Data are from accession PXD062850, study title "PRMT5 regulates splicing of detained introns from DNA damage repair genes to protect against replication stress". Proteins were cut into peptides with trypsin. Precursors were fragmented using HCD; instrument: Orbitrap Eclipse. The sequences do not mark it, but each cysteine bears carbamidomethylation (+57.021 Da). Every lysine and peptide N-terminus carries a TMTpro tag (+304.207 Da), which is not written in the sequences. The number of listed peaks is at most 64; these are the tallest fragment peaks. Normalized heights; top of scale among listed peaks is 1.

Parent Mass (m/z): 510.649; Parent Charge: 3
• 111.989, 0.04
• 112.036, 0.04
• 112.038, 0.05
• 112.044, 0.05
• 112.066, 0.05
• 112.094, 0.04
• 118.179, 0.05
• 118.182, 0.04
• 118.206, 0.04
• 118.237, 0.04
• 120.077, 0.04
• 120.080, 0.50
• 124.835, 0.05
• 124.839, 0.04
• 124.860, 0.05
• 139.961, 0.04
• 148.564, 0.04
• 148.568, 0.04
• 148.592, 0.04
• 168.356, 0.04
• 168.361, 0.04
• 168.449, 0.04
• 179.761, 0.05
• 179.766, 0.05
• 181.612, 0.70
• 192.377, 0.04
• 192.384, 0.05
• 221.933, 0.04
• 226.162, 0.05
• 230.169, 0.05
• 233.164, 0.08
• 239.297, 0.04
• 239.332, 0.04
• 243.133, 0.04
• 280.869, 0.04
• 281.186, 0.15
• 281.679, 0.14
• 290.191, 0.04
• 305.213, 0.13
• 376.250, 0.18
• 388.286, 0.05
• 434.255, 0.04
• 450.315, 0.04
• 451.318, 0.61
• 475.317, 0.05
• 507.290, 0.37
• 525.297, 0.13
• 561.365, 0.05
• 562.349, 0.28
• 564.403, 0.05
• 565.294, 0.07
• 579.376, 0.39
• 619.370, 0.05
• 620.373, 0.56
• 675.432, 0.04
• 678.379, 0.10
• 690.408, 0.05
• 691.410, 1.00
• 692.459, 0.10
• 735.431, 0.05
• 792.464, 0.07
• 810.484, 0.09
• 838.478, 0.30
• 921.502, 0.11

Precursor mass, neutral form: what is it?
Applying (m/z − 1.00728) × 3 yields 1528.925 Da.

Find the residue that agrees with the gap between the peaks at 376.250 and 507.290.
The gap amounts to 131.040; the matching residue is methionine (M) at residue mass 131.040.

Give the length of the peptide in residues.
Length: 8 residues.

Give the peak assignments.
b4 (691.410), y1 (451.318), b3 (620.373), imm(F) (120.080), y2 (579.376), b2 (507.290), b5 (838.478), y2-NH3 (562.349), b1 (376.250), y2-NH3^2+ (281.679), cleaved tag (305.213), y3 (692.459), a5 (810.484), y1^2+ (226.162), y2-H2O (561.365), y2^2+ (290.191), y3-NH3 (675.432)

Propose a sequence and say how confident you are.
AMLAFLQK
Reliability: secure, 99%